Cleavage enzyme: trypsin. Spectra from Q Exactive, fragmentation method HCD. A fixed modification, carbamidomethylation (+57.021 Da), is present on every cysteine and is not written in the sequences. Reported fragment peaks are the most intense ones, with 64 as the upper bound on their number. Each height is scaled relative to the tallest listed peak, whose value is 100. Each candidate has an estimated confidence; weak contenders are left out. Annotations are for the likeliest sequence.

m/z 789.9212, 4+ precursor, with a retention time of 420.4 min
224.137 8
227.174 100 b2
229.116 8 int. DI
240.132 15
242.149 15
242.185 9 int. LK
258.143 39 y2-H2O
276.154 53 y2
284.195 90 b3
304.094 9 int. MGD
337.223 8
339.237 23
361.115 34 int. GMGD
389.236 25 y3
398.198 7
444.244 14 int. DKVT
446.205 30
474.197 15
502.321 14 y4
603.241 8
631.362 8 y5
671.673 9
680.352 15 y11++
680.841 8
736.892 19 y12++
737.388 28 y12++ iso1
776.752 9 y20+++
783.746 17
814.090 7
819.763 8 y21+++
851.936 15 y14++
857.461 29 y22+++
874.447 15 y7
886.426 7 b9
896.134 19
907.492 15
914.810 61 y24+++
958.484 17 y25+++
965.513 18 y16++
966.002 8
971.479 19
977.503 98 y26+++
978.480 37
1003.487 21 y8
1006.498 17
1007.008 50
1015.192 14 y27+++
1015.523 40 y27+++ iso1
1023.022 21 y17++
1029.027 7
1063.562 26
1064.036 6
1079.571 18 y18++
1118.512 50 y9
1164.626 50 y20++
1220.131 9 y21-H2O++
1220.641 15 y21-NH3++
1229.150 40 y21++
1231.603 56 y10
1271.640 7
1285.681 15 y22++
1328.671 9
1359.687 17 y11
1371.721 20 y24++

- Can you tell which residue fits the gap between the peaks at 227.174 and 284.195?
  The peaks are 57.021 apart, matching glycine (G) with residue mass 57.021.

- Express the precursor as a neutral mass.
  3155.656 Da, i.e. (m/z − 1.00728) × 4.

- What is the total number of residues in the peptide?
  28 residues long.

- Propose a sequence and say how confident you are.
  LLGMGDIEGLIDKVTELKLDENEELIEK, near certain

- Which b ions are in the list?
  b2, b3 and b9.

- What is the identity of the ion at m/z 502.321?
  Ion y4 is the peak at m/z 502.321: the last 4 residues (LIEK), charge 1+.